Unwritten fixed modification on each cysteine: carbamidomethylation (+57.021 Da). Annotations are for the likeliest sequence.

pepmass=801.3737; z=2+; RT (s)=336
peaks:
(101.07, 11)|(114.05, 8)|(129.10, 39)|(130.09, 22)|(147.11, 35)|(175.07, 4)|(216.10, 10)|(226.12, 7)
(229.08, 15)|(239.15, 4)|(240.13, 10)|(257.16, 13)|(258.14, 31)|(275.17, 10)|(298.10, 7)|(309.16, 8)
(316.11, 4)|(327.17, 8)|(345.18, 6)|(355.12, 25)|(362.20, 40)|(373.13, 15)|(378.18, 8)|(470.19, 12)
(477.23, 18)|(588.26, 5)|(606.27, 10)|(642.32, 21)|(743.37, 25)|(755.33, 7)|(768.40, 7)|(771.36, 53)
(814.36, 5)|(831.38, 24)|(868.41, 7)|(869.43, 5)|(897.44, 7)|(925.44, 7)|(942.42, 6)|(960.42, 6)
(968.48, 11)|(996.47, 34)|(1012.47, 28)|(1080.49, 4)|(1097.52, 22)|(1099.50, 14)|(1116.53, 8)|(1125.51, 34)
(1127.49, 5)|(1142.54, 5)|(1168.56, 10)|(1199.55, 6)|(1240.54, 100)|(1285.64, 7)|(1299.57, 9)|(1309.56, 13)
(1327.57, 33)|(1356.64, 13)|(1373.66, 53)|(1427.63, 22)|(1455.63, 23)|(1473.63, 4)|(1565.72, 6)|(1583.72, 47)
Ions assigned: y1 (147.11), y2 (275.17), y3 (362.20), y4 (477.23), y5 (606.27), y7 (831.38), y8 (960.42), y9 (1116.53), y12 (1373.66), b1 (114.05), b2 (229.08), b3 (316.11), b4 (373.13), b6 (642.32), b7 (771.36), b8 (868.41), b9 (996.47), b10 (1125.51), b11 (1240.54), b12 (1327.57), b13 (1455.63), y1-H2O (129.10), y1-NH3 (130.09), y2-H2O (257.16), y2-NH3 (258.14), y3-NH3 (345.18), y5-H2O (588.26), y7-NH3 (814.36), y8-H2O (942.42), y9-NH3 (1099.50), y12-NH3 (1356.64), b3-H2O (298.10), b4-H2O (355.12), b12-H2O (1309.56), a7 (743.37), a9 (968.48), a10 (1097.52), a12 (1299.57), a13 (1427.63), SQ internal (216.10), PQ internal (226.12), PQED internal (470.19), imm. Q (101.07)
Interpretation: [Acetyl]-ADSGLREPQEDSQK
Probability correct: 0.99
Molecular formula: C64H104N20O28 | Mass error: -0.0 ppm | Backbone bonds with an ion: 13 of 13 | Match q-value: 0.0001 | Order not shown by the fragments: none

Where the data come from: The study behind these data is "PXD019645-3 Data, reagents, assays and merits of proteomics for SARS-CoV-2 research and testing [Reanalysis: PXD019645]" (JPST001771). Conditions of this sample: material: cells. Digestion: trypsin. Mass spectrometer used: Orbitrap Fusion Lumos.